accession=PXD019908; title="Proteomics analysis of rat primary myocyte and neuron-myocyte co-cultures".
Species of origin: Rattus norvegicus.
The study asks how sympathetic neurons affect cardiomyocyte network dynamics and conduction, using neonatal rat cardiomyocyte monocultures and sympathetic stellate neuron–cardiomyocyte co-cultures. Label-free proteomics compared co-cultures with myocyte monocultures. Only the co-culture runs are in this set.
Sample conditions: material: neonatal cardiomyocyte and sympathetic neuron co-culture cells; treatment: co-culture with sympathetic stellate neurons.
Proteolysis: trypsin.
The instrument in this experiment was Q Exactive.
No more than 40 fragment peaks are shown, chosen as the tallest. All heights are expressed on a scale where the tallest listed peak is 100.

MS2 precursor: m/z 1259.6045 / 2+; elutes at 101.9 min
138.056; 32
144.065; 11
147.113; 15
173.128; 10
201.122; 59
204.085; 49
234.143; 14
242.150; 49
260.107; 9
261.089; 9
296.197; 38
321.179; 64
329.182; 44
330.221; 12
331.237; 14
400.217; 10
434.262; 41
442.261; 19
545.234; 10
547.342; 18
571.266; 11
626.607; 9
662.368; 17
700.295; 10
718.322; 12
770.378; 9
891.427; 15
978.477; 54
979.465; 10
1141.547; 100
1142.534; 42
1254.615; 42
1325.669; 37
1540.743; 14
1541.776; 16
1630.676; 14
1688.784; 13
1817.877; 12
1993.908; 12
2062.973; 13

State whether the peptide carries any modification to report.
Modifications to report: none.

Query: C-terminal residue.
The residue is lysine (K).

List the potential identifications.
ISLQMEEFNTAIYSNDDLLSSK - high

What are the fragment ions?
y1: 147.113
y2: 234.143
y3: 321.179
y4: 434.262
y5: 547.342
y6: 662.368
y8: 891.427
y10: 1141.547
y11: 1254.615
y12: 1325.669
b2: 201.122
b4: 442.261
b8: 978.477
b13: 1540.743
b3-H2O: 296.197
a2: 173.128
internal-LQ: 242.150
internal-QM: 260.107
internal-ME: 261.089
internal-SLQ: 329.182
internal-NTAI: 400.217

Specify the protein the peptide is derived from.
Reticulon-4 (Rtn4, Q9JK11), residues 802 to 823.

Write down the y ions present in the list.
y1, y2, y3, y4, y5, y6, y8, y10, y11 and y12.

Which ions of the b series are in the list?
b2, b4, b8 and b13.